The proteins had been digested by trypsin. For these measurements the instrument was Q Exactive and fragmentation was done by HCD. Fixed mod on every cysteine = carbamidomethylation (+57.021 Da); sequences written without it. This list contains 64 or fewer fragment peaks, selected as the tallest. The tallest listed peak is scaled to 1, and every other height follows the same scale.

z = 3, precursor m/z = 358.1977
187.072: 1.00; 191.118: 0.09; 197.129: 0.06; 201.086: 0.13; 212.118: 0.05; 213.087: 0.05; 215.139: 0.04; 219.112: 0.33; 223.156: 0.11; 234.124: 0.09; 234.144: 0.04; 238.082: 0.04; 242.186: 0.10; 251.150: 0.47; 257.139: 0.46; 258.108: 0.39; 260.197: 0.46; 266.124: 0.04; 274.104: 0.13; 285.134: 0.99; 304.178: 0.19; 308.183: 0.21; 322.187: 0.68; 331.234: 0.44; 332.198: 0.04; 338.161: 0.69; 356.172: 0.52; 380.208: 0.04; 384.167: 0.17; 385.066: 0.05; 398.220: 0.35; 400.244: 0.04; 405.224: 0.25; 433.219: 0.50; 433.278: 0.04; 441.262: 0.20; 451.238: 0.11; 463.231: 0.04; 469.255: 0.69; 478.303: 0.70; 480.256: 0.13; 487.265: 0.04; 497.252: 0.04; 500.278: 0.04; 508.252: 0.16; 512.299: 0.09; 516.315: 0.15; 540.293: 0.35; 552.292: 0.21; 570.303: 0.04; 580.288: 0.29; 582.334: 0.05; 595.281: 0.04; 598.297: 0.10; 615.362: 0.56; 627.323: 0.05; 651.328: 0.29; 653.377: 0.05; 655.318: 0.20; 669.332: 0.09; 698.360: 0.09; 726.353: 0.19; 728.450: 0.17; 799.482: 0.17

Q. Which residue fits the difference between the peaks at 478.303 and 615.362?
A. The gap amounts to 137.059; the matching residue is histidine (H) at residue mass 137.059.

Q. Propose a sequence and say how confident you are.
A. SGEALHFALK, 99%

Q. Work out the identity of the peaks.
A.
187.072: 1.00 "none"; 191.118: 0.09 "none"; 197.129: 0.06 "none"; 201.086: 0.13 "none"; 212.118: 0.05 "none"; 213.087: 0.05 "none"; 215.139: 0.04 "none"; 219.112: 0.33 "none"; 223.156: 0.11 "none"; 234.124: 0.09 "none"; 234.144: 0.04 "none"; 238.082: 0.04 "none"; 242.186: 0.10 "y2-H2O"; 251.150: 0.47 "none"; 257.139: 0.46 "none"; 258.108: 0.39 "none"; 260.197: 0.46 "y2"; 266.124: 0.04 "none"; 274.104: 0.13 "b3"; 285.134: 0.99 "none"; 304.178: 0.19 "none"; 308.183: 0.21 "y5++"; 322.187: 0.68 "none"; 331.234: 0.44 "y3"; 332.198: 0.04 "none"; 338.161: 0.69 "none"; 356.172: 0.52 "none"; 380.208: 0.04 "none"; 384.167: 0.17 "none"; 385.066: 0.05 "none"; 398.220: 0.35 "none"; 400.244: 0.04 "y7++"; 405.224: 0.25 "none"; 433.219: 0.50 "none"; 433.278: 0.04 "none"; 441.262: 0.20 "none"; 451.238: 0.11 "none"; 463.231: 0.04 "none"; 469.255: 0.69 "none"; 478.303: 0.70 "y4"; 480.256: 0.13 "none"; 487.265: 0.04 "none"; 497.252: 0.04 "none"; 500.278: 0.04 "none"; 508.252: 0.16 "none"; 512.299: 0.09 "none"; 516.315: 0.15 "none"; 540.293: 0.35 "none"; 552.292: 0.21 "none"; 570.303: 0.04 "none"; 580.288: 0.29 "none"; 582.334: 0.05 "none"; 595.281: 0.04 "b6"; 598.297: 0.10 "none"; 615.362: 0.56 "y5"; 627.323: 0.05 "none"; 651.328: 0.29 "none"; 653.377: 0.05 "none"; 655.318: 0.20 "none"; 669.332: 0.09 "none"; 698.360: 0.09 "none"; 726.353: 0.19 "none"; 728.450: 0.17 "y6"; 799.482: 0.17 "y7"

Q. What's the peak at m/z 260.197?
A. m/z 260.197 is labelled y2, which refers to the last 2 residues (LK), charge 1+.

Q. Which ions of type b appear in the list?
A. b3 and b6.

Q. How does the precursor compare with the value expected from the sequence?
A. We calculate m/z 358.1977, so the error is 0.0 ppm.